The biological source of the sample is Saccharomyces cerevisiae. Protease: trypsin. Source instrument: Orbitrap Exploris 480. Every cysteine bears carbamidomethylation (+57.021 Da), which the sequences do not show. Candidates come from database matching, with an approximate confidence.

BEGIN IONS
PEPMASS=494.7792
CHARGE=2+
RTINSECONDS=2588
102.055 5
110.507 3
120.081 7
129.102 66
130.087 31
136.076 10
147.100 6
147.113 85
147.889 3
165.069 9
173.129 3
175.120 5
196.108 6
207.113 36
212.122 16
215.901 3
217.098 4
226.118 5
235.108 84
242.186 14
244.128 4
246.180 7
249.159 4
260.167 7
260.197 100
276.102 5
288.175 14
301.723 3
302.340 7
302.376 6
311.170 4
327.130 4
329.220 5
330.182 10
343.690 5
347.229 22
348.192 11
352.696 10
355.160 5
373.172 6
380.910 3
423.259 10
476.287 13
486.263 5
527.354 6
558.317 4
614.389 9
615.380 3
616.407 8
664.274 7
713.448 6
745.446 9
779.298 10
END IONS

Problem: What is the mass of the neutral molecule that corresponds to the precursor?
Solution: Taking the proton mass 1.00728 off the m/z and then multiplying by 2 gives 987.544 Da.

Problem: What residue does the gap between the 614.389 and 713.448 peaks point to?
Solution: The residue mass of valine (V) is 99.068, which matches the gap of 99.059.

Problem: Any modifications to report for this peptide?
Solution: Yes, the peptide has oxidation on M1.

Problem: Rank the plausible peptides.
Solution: M(+15.99)QVSPAIVK - confident

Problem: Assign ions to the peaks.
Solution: 129.102 = y1-H2O, 130.087 = y1-NH3, 147.113 = y1, 246.180 = y2, 276.102 = b2, 311.170 = b3-CH4SO, 486.263 = parent-NH3(2+), 527.354 = y5, 614.389 = y6, 713.448 = y7

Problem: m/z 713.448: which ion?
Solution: The signal at m/z 713.448 is annotated y7: the last 7 residues (VSPAIVK), charge 1+.

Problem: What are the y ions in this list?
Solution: y1, y2, y5, y6 and y7.